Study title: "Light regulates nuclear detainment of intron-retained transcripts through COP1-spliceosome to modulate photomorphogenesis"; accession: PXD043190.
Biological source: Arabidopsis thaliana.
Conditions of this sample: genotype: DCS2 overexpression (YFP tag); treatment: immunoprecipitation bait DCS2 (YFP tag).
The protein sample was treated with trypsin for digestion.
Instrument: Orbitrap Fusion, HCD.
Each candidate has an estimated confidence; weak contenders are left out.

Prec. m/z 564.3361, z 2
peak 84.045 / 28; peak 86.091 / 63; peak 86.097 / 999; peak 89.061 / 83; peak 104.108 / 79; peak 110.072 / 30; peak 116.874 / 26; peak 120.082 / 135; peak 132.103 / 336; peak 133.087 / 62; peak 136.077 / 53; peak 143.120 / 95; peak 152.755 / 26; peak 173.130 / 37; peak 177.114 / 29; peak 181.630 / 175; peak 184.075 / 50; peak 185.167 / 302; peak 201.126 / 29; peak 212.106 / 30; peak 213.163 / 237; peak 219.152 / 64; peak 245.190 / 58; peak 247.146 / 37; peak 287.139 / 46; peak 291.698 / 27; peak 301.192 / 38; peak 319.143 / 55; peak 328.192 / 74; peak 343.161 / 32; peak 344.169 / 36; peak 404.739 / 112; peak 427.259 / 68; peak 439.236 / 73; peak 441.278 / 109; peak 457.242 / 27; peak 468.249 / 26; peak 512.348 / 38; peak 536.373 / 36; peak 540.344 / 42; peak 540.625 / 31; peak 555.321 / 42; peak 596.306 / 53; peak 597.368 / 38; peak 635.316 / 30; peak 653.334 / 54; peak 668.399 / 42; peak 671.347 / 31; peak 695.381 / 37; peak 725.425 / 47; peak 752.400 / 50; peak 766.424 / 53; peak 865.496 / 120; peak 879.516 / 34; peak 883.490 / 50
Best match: IVLDVGAGTGIL
Estimated probability: 99%
PTMs: none
Chemical formula: C51H90N12O16
Calculated monoisotopic mass: 1126.6598 Da
Error: -1.9 ppm
Share of listed intensity explained: 57%
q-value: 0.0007
Observed mass: 1126.658 Da
Termini: one end was not made by the enzyme
Fragment ions:
132.103: y1
245.190: y2
213.163: b2
441.278: b4
540.344: b5
597.368: b6
668.399: b7
725.425: b8
883.490: b10
865.496: b10-H2O
185.167: a2
512.348: a5
287.139: internal GAGT
328.192: internal VLD
427.259: internal VLDV
86.097: imm(L/I)